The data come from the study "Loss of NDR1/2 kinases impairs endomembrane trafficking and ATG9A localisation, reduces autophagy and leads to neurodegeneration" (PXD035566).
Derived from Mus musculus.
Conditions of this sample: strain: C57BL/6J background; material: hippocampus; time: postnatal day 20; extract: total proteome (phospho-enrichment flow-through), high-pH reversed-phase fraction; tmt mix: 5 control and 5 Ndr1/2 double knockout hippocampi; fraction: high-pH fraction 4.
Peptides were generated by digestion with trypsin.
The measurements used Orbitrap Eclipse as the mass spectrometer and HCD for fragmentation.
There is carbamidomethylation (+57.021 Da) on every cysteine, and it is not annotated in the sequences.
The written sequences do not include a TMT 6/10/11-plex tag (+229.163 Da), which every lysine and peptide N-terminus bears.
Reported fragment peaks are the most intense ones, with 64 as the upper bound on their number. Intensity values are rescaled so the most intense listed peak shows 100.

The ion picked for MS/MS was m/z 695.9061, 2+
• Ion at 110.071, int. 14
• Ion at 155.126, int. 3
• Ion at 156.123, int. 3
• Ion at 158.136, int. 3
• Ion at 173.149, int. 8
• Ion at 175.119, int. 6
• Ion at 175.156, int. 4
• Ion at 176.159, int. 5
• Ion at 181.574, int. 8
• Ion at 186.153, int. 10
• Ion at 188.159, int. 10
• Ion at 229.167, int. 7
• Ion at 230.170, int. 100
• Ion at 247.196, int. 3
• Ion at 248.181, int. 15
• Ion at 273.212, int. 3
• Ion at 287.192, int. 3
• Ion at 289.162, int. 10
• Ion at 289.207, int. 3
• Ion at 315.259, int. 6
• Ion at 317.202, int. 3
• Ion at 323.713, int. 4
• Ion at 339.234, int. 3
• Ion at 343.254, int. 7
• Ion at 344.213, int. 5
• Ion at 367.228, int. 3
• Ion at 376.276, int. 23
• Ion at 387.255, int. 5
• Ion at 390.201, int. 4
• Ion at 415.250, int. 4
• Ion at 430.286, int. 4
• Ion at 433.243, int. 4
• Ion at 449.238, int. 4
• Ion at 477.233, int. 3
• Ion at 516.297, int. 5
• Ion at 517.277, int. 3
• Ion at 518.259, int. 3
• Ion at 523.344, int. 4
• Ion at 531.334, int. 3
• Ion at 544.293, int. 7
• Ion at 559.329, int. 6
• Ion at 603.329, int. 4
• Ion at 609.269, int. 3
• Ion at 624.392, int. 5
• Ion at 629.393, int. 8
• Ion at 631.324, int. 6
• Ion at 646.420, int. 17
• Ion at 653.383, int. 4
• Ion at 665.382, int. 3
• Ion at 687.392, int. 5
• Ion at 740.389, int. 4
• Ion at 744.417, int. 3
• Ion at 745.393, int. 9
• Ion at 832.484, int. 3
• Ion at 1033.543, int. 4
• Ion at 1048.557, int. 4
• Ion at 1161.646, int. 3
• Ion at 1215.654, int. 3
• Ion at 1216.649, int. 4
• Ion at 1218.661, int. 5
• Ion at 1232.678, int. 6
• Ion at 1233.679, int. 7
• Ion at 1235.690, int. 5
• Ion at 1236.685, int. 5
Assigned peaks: {"y1": 376.276, "y3": 646.420, "y5": 832.484, "y7": 1048.557, "b1": 343.254, "b2": 430.286, "b3": 559.329, "b5": 745.393, "y3-NH3": 629.393, "y4-NH3": 744.417, "a1": 315.259, "a3": 531.334, "parent-NH3(2+)": 687.392, "whole tag": 230.170}
Sequences that fit:
#1 LSEADNRK - secure
Theoretical neutral mass: 1389.7982 Da
Error: -0.4 ppm
Intensity explained: 44%
Cleavages seen: 5 of 7
Source protein: Translocon-associated protein subunit gamma (Ssr3, Q9DCF9)
Position in protein: 104-111
Organism: Mus musculus
Observed mass: 1389.798 Da
Residues whose order the peaks leave open: A4-D5, N6-R7